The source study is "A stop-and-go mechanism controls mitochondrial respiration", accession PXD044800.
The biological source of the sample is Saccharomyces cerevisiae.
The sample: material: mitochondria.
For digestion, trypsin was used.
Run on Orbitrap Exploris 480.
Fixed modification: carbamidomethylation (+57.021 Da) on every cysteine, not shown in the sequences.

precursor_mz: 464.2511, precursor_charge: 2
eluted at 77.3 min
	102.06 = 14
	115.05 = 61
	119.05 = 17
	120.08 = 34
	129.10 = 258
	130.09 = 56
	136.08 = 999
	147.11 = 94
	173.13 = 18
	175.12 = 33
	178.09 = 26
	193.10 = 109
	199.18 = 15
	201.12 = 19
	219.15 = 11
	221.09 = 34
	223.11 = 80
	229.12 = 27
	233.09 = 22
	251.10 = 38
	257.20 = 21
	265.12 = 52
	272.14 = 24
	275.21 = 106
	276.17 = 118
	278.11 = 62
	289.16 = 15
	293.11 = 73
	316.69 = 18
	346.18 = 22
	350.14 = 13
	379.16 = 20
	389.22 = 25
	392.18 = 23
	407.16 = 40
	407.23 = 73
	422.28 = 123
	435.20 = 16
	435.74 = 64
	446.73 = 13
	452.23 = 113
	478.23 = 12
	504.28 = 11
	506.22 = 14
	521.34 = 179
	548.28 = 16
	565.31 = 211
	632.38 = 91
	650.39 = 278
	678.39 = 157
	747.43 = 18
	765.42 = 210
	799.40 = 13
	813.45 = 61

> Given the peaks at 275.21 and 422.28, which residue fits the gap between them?
The residue matching the gap of 147.07 is phenylalanine (F), residue mass 147.07.

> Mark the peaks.
- y1 +K, 147.11
- y2 +K, 275.21
- y3 +F, 422.28
- y4 +V, 521.34
- y5 +E, 650.39
- y6 +Y, 813.45
- y6^2+, 407.23
- y7^2+ +G, 435.74
- b2 +GG, 115.05
- b3 +Y, 278.11
- b4 +E, 407.16
- b5 +V, 506.22
- y1-18, 129.10
- y1-17, 130.09
- y2-18, 257.20
- y5-18, 632.38
- y5-18^2+, 316.69
- a4, 379.16
- a5, 478.23
- int. GY-28, 193.10
- int. EV-28, 201.12
- int. GY, 221.09
- int. EV, 229.12
- int. YE-28, 265.12
- int. FK, 276.17
- int. YE, 293.11
- int. GYE, 350.14
- int. YEV, 392.18
- int. EVFK, 504.28
- Imm-E, 102.06
- Imm-F, 120.08
- Imm-Y, 136.08

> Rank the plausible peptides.
GGYEVFKK
How sure: almost certain, 99%

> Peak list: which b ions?
b2, b3, b4 and b5.

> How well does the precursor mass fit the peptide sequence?
Taking 464.2504 as the calculated m/z, the error equals +1.6 ppm.

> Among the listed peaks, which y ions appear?
y1, y2, y3, y4, y5, y6 and y7.